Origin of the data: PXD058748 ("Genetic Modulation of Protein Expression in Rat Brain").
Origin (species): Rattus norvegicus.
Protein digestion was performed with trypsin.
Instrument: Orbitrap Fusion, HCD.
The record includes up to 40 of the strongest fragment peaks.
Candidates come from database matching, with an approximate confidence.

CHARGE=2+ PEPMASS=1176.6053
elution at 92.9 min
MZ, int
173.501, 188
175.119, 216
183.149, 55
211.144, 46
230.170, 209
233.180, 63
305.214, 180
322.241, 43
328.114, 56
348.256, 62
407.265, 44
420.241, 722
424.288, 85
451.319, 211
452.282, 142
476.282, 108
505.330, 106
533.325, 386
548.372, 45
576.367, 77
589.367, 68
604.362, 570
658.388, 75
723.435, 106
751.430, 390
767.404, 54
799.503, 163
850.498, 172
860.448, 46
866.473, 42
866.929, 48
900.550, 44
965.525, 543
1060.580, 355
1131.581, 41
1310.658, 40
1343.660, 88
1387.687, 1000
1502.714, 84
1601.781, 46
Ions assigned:
175.119,y1 +R
476.282,y4 +TVT
589.367,y5 +L
799.503,y7 +PL
900.550,y8 +T
1060.580,y9 +C(+57.02)
1387.687,y12 +PDD
1502.714,y13 +D
1601.781,y14 +V
420.241,b1 +(+304.21)-D
533.325,b2 +L
604.362,b3 +A
751.430,b4 +F
850.498,b5 +V
965.525,b6 +D
505.330,a2
576.367,a3
723.435,a4
183.149,PL-CO internal
211.144,PL internal
328.114,DPD internal
305.214,intact tag
Proposed peptide: (+304.21)-DLAFVDPDDC(+57.02)TPLLTVTR [0.99]
Mass error: -1.8 ppm
Matched intensity: 78%
Cleavages seen: 12 of 17
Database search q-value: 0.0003
Source protein: Metal transporter (Cnnm1, A0A8I6G7K3)
Protein's organism: Rattus norvegicus
Order taken from the database: P7-D9, P12-L13, T15-T17